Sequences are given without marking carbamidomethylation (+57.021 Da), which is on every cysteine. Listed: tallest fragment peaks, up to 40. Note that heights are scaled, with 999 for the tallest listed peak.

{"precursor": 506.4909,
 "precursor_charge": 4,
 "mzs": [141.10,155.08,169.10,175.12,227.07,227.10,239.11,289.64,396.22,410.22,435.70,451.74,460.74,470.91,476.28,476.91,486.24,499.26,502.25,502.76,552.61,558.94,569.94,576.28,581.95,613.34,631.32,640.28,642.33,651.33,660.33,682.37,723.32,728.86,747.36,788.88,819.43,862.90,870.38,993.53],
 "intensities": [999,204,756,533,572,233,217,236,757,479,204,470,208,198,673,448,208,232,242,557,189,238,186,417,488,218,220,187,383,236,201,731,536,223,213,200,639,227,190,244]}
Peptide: APPRPYHTTPNSHFGTEN [very likely]
Mods: none
Elemental formula: C89H127N27O28
Matched intensity: 40%
Protein match: Extended synaptotagmin-1 (Esyt1, Q3U7R1)
Order not shown by the fragments: A1-P2, P3-Y6, T9-S12, F14-N18
Peak labels:
b2	169.10
b6	682.37
b7	819.43
b7++	410.22
b8++	460.74
b12++	660.33
b13++	728.86
b13+++	486.24
b8-H2O++	451.74
b9-H2O++	502.25
b12-H2O++	651.33
a2	141.10
int(HT)	239.11
int(PNSHFG)	640.28

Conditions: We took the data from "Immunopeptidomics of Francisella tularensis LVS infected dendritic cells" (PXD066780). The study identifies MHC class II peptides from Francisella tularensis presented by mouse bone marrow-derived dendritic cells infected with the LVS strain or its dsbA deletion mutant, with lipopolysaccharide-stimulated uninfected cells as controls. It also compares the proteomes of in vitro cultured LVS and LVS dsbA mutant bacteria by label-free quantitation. Protease treatment was omitted before the peptides were measured. Mass spectrometer used: Q Exactive.